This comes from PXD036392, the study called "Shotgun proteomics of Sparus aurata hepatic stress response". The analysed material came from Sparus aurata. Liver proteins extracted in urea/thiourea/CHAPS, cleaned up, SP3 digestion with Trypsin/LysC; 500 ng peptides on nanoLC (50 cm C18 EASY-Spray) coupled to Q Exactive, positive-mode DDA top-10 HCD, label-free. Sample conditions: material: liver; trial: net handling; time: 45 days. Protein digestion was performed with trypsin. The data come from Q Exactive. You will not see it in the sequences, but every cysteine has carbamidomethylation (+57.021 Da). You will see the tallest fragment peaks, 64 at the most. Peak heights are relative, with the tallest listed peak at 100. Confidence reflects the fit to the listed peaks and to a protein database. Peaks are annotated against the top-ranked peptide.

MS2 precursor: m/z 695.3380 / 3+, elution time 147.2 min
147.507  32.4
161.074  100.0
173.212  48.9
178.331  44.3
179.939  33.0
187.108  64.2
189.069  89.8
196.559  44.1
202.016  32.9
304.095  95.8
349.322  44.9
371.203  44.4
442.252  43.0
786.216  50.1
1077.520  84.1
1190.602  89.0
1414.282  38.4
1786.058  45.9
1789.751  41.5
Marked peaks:
ion	m/z
y3	371.20
y9	1077.52
y10	1190.60
b2	189.07
b3	304.10
a2	161.07
int VS	187.11
ID: GMDVSFSGILSYIEDVSHK
How sure: fairly confident
Chemical formula: C92H142N22O31S
Calculated mass: 2082.9932 Da
Precursor error: -0.5 ppm
Explained intensity: 53%
Bonds covered: 5 of 18
Protein: N(6)-L-threonylcarbamoyladenine synthase (OSGEP, A0A671VPK1)
Taxon: Sparus aurata
Residues the ladder does not order: G1-M2, V4-I9, S11-V16, S17-K19